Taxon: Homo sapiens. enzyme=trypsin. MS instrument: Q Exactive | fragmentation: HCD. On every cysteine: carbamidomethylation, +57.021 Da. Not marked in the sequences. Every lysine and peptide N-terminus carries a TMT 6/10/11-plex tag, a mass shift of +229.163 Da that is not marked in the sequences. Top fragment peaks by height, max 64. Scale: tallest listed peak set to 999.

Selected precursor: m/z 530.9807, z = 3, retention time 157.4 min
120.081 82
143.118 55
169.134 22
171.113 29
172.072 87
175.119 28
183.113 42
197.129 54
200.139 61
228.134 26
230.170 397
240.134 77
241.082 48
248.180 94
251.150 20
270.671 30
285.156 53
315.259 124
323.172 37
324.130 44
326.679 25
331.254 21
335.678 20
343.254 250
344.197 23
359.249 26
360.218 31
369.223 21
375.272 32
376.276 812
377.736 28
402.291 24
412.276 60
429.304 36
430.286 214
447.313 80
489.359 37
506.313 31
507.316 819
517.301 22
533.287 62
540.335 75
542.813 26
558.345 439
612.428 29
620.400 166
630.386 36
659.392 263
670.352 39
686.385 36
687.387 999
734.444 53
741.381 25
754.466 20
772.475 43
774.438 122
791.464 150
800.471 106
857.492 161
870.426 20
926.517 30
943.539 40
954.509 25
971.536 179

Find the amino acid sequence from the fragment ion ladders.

Neutral mass 1589.920 Da (precursor m/z 530.9807, 3+).

Here is the y series, read from the C-terminus and starting from water plus a proton (19.018):
y1 376.276: +357.258 = K(+229.16)
y2 507.316: +131.040 = M
y3 620.400: +113.084 = L/I
y4 734.444: +114.044 = N
y5 791.464: +57.020 = G
Interval from the last y ion to the full peptide (MH+): 799.46 = a gap, left open

The b series is read from the N-terminus and starts from a proton (1.007):
b1 343.254: +342.247 = L/I with the terminal +229.16
b2 430.286: +87.032 = S
b3 558.345: +128.059 = Q
b4 687.387: +129.042 = E
b5 800.471: +113.084 = L/I
b6 857.492: +57.021 = G
b7 971.536: +114.044 = N
Mass difference, last b ion to MH+ minus H2O: 601.38 = a gap, left open

The match is the peptide ISQEIGNLMK. Its calculated mass is 1589.922 Da. Note that the steps do not separate L from I.

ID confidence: 0.99
Fragment annotation: internal IG-CO at 143.118 | internal IG at 171.113 | internal GN at 172.072 | internal NL-CO at 200.139 | internal NL at 228.134 | intact tag at 230.170 | internal IGN at 285.156 | a1 at 315.259 | b1 at 343.254 | y1-NH3 at 359.249 | y1 at 376.276 | a2 at 402.291 | b2-H2O at 412.276 | b2 at 430.286 | y2 at 507.316 | y7^2+ at 517.301 | b3-H2O at 540.335 | b3 at 558.345 | y3 at 620.400 | a4 at 659.392 | b4 at 687.387 | y4 at 734.444 | a5 at 772.475 | y5-NH3 at 774.438 | y5 at 791.464 | b5 at 800.471 | b6 at 857.492 | a7 at 943.539 | b7-NH3 at 954.509 | b7 at 971.536